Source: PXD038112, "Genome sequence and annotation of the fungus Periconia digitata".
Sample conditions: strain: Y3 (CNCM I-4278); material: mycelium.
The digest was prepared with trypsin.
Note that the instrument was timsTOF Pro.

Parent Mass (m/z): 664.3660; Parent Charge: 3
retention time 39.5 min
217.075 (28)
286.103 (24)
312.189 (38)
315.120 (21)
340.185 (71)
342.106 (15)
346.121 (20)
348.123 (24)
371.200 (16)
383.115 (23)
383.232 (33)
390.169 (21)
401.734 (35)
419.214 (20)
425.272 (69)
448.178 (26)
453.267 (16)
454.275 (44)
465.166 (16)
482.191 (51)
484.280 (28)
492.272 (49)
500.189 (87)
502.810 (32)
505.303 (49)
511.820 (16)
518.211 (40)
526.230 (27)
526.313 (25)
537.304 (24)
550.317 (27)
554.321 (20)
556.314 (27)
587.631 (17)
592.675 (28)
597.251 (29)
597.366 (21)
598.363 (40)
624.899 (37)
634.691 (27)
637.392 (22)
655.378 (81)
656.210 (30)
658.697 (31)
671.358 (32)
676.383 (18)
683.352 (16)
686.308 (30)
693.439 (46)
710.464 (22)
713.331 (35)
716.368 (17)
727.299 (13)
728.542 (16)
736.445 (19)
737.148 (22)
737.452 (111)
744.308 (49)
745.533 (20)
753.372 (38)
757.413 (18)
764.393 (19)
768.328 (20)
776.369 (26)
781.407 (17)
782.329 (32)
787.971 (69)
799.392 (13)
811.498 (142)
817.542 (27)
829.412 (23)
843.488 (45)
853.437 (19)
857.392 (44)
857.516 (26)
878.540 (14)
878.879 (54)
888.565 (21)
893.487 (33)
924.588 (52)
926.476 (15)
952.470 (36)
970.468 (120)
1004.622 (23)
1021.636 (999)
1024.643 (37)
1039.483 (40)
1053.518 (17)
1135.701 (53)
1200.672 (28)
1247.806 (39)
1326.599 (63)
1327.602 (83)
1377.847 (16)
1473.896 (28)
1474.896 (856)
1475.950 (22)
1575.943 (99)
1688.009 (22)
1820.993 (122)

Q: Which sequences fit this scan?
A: ATDETPELLPLTLLLSHK
Chance of being right: 99%

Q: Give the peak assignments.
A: y3 371.200, y4 484.280, y5 597.366, y6 710.464, y7 811.498, y8 924.588, y9 1021.636, y11 1247.806, y13 1473.896, y13++ 737.452, y14++ 787.971, b5 518.211, b7 744.308, b8 857.392, b9 970.468, y6-NH3 693.439, y9-NH3 1004.622, y9-NH3++ 502.810, y15-H2O++ 843.488, b5-H2O 500.189, b6-H2O 597.251, b9-H2O 952.470, prec-NH3+++ 658.697, int PLT 312.189, int PEL 340.185, int TDE 346.121, int LPLT 425.272, int PELL 453.267, int PELLP 550.317

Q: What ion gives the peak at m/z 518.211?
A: Peak at m/z 518.211, assigned b5: the first 5 residues (ATDET), charge 1+.

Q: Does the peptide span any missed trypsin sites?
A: Zero missed sites.

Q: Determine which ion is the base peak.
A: The m/z 1021.636 peak is y9, meaning the last 9 residues (PLTLLLSHK), charge 1+.